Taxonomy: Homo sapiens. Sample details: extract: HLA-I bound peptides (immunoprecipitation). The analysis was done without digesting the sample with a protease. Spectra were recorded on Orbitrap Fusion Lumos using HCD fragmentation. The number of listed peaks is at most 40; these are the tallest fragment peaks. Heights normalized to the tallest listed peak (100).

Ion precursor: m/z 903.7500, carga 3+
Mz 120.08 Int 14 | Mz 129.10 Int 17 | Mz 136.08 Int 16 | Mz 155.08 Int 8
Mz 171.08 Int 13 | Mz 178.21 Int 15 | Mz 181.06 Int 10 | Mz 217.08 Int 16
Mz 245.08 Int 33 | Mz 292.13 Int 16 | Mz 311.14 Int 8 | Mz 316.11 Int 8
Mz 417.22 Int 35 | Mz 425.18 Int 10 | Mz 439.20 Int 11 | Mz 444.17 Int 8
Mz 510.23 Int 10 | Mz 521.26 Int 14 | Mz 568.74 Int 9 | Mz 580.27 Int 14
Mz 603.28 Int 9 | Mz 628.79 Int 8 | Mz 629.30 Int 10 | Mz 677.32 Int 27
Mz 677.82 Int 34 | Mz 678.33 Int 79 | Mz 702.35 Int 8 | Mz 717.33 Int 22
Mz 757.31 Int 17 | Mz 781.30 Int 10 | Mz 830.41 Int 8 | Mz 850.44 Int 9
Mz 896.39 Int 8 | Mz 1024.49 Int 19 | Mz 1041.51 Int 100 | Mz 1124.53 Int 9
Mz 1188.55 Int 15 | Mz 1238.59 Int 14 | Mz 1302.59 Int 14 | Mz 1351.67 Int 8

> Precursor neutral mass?
2708.228 Da, which is the difference m/z − 1.00728 multiplied by 3.

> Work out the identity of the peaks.
* 417.22 = y3 +QRN
* 603.28 = y5 +AD
* 717.33 = y6 +N
* 830.41 = y7 +L
* 1041.51 = y9 +PN
* 521.26 = y9^2
* 1188.55 = y10 +M[Oxidation]
* 1302.59 = y11 +N
* 245.08 = b2 +DE
* 316.11 = b3 +A
* 444.17 = b4 +Q
* 757.31 = b7 +QNA
* 1024.49 = y9-NH3
* 1238.59 = y11-CH4SO
* 1351.67 = y12-CH4SO
* 1124.53 = y19-H2O^2
* 217.08 = a2
* 292.13 = int YQ
* 311.14 = int FY
* 439.20 = int FYQ
* 510.23 = int AFYQ
* 120.08 = F immonium
* 136.08 = Y immonium

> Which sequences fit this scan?
DEAQQNAFYQVLNM[Oxidation]PNLNADQRN (high, 99%)

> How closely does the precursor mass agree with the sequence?
Compared with the calculated m/z (903.7489), the error amounts to +1.2 ppm.

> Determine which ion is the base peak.
Ion: y9. m/z: 1041.51. Corresponds to the last 9 residues (PNLNADQRN), charge 1+.

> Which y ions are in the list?
y3, y5, y6, y7, y9, y10 and y11.

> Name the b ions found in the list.
b2, b3, b4 and b7.